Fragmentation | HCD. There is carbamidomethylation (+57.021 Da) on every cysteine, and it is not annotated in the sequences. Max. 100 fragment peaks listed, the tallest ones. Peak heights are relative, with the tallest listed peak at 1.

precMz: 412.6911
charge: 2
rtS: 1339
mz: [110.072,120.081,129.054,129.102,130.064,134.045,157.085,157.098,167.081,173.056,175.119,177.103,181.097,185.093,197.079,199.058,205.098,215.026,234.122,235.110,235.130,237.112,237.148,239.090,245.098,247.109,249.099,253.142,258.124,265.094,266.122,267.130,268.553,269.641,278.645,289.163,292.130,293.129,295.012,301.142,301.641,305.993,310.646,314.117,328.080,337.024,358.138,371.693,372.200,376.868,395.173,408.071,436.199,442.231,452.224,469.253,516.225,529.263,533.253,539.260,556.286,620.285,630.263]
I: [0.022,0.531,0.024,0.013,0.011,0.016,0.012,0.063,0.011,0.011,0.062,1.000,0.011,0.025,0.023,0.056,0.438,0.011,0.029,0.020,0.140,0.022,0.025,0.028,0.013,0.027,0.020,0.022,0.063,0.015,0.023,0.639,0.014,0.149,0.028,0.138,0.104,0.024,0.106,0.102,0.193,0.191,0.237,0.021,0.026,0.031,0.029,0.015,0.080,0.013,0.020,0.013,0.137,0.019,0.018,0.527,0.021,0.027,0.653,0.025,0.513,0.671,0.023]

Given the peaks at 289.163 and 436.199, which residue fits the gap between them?
The observed gap, 147.036, agrees with the residue mass of methionine (M) with oxidation, 147.035.

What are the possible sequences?
- GFSPM(+15.99)NR: 98%

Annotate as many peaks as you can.
175.119: y1 | 289.163: y2 | 436.199: y3 | 533.253: y4 | 267.130: y4++ | 620.285: y5 | 310.646: y5++ | 205.098: b2 | 292.130: b3 | 372.200: y3-CH4SO | 469.253: y4-CH4SO | 516.225: y4-NH3 | 235.130: y4-CH4SO++ | 556.286: y5-CH4SO | 278.645: y5-CH4SO++ | 301.641: y5-H2O++ | 177.103: a2 | 157.098: internal SP-CO | 167.081: internal SP-H2O | 185.093: internal SP | 235.110: internal FS | 245.098: internal PM(+15.99) | 120.081: imm F

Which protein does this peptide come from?
Aminoacylase-1 (ACY1, Q03154), residues 361 to 367.